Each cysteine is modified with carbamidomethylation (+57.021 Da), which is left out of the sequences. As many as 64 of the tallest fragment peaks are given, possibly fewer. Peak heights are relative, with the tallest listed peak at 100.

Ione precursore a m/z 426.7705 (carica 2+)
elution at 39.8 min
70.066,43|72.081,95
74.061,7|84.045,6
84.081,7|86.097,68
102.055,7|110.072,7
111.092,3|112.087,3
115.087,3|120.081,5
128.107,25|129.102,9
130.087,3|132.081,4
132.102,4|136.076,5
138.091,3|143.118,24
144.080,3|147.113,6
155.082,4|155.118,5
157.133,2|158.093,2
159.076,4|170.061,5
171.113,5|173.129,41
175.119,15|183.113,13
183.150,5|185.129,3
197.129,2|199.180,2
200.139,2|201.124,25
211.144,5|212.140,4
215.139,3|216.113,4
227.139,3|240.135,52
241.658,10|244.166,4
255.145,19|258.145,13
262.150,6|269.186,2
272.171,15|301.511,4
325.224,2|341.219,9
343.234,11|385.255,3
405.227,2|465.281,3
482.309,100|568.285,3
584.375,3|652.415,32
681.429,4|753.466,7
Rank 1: VTGLPLPR
Assignment confidence: 0.99
Other possibilities: -
Formula: C39H69N11O10; Calculated monoisotopic mass: 851.5229 Da; Taxon: Streptomyces peucetius
Annotation:
70.07  imm. P
72.08  imm. V
74.06  imm. T
86.10  imm. L/I
112.09  imm. R-NH3
143.12  int. GL-CO
158.09  y1-NH3
159.08  int. TG
171.11  int. GL
173.13  a2
175.12  y1
183.11  b2-H2O
183.15  int. LP-CO
201.12  b2
211.14  int. LP
240.14  b3-H2O
241.66  y4++
255.15  y2-NH3
258.15  b3
272.17  y2
385.26  y3
465.28  y4-NH3
482.31  y4
652.42  y6
753.47  y7

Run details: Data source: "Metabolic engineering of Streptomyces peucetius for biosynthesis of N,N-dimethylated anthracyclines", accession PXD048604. In terms of species, the sample is from Streptomyces peucetius subsp. caesius. The protease used was trypsin. Data were collected with HCD fragmentation on Q Exactive HF.